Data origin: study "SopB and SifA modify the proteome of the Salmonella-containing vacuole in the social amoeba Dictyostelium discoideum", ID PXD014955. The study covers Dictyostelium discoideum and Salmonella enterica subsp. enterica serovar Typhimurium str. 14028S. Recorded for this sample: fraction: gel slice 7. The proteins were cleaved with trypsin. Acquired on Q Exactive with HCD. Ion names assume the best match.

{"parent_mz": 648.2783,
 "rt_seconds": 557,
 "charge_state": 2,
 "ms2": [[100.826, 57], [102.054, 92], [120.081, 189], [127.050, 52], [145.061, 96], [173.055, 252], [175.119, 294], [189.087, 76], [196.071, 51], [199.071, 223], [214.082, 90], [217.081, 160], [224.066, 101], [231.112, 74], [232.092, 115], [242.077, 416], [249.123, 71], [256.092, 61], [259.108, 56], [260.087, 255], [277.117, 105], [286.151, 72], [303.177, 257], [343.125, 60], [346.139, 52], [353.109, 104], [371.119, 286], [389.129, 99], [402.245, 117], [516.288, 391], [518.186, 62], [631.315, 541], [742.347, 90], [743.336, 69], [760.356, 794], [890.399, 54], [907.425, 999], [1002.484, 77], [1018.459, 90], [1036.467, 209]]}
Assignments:
* 175.119 = y(1) +R
* 303.177 = y(2) +Q
* 402.245 = y(3) +V
* 516.288 = y(4) +N
* 631.315 = y(5) +D
* 760.356 = y(6) +E
* 907.425 = y(7) +F
* 1036.467 = y(8) +E
* 173.055 = b(2) +DG
* 260.087 = b(3) +S
* 389.129 = b(4) +E
* 286.151 = y(2)-NH3
* 742.347 = y(6)-H2O
* 743.336 = y(6)-NH3
* 890.399 = y(7)-NH3
* 1018.459 = y(8)-H2O
* 242.077 = b(3)-H2O
* 371.119 = b(4)-H2O
* 518.186 = b(5)-H2O
* 145.061 = a(2)
* 232.092 = a(3)
* 189.087 = internal SE-CO
* 199.071 = internal SE-H2O
* 217.081 = internal SE
* 249.123 = internal EF-CO
* 259.108 = internal EF-H2O
* 277.117 = internal EF
* 102.054 = imm(E)
* 120.081 = imm(F)
Shortlist:
1) DGSEFEDNVQR	99%
Mods: none
Molecular formula: C52H78N16O23
Share of listed intensity explained: 89%
Bonds covered: 9 of 10
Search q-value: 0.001